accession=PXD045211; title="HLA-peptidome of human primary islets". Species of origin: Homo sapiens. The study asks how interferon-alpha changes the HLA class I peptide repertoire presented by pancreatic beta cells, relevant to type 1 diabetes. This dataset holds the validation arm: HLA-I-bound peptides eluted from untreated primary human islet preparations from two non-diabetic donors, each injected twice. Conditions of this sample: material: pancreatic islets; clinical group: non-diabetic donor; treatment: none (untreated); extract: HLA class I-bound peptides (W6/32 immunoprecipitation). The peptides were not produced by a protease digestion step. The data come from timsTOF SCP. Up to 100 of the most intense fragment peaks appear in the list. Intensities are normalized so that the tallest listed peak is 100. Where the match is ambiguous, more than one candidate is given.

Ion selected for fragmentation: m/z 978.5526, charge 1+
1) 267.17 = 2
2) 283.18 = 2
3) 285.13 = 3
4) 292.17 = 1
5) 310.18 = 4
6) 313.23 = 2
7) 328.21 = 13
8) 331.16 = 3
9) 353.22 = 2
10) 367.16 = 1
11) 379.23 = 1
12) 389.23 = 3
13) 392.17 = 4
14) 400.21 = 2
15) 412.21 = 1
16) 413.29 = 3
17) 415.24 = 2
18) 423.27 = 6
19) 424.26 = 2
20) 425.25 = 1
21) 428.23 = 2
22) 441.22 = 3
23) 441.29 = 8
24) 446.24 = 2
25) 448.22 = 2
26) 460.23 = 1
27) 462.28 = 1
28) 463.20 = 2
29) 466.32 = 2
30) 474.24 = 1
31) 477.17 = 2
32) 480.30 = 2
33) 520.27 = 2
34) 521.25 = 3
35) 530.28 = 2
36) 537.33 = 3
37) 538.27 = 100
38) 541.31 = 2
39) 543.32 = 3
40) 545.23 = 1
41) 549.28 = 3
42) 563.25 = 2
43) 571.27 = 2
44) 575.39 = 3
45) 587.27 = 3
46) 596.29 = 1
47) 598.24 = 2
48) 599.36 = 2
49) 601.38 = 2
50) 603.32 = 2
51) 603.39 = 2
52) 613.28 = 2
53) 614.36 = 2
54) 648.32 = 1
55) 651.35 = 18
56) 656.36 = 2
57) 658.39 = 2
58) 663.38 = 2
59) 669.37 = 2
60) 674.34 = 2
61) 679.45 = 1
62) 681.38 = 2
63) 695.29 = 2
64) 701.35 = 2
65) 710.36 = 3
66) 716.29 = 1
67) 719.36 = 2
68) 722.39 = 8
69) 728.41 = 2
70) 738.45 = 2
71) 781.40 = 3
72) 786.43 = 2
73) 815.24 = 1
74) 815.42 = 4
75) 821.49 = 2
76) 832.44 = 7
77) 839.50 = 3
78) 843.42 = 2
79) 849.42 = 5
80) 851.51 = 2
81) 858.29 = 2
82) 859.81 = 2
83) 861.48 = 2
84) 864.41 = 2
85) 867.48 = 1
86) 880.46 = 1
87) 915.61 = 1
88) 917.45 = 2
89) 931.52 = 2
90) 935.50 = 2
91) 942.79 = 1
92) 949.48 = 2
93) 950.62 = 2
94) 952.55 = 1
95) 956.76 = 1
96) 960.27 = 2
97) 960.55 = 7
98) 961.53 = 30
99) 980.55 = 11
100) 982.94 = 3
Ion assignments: 292.17 = y2-18, 310.18 = y2, 392.17 = internal PMY, 423.27 = b4-18, 424.26 = b4-17, 441.22 = y3, 520.27 = y4-18, 521.25 = y4-17, 538.27 = y4, 651.35 = y5, 722.39 = y6, 815.42 = b7-17, 832.44 = b7
Proposed peptide: QKAIPMYK
Probability: 99%
Chemical formula: C45H75N11O11S | Calculated mass: 977.5368 Da | Intensity explained: 41% | Cleavages seen: 6 of 7 | Protein's organism: Homo sapiens | Observed mass: 977.545 Da | Stretches of unproven order: Q1-K2